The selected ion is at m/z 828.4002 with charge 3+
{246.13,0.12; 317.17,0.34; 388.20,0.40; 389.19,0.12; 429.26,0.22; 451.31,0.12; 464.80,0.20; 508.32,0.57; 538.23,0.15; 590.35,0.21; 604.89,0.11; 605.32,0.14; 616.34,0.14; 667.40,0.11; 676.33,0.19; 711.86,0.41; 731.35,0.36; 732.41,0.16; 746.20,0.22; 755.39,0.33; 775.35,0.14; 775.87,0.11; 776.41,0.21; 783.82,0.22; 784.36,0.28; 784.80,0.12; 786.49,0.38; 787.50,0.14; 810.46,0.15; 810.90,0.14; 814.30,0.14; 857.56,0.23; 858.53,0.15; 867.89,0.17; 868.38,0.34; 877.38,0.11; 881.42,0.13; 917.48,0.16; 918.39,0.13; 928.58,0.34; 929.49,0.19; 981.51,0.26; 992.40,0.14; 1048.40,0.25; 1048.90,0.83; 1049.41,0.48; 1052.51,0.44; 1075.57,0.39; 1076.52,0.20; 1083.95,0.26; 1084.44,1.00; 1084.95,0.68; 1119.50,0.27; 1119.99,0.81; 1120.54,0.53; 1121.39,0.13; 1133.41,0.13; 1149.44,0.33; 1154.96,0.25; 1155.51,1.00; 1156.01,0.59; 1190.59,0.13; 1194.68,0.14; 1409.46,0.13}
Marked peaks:
246.13: y2
317.17: y3
388.20: y4
616.34: y6
731.35: y7
917.48: y8
1133.41: y10
814.30: y14++
590.35: b3
786.49: b5
857.56: b6
429.26: b6++
928.58: b7
1075.57: b8
1190.59: b9
676.33: b10++
784.36: b12++
877.38: b13++
992.40: b15++
1048.90: b16++
1084.44: b17++
1119.99: b18++
1155.51: b19++
867.89: b13-H2O++
389.19: y4 isotope
732.41: y7 isotope
787.50: b5 isotope
858.53: b6 isotope
929.49: b7 isotope
1076.52: b8 isotope
Best hit: [+304.2071]-VADPVAAFDC[+57.0215]DTWDDIAAAR
Confidence: probable
Calculated monoisotopic mass: 2482.1759 Da
Bonds covered: 15 of 19
From protein: Molybdopterin-guanine dinucleotide biosynthesis protein MobA (KY5_4123, A0A291QBQ7)
Observed mass: 2482.179 Da

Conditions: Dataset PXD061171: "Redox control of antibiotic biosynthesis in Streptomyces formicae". The biological source of the sample is Streptomyces formicae. Conditions of this sample: material: whole-cell biomass; medium: SFM agar; time: 5 days growth. Digestion was done with trypsin. Instrument: Orbitrap Eclipse, CID. Low-resolution MS/MS; allow 0.5 m/z on fragment masses.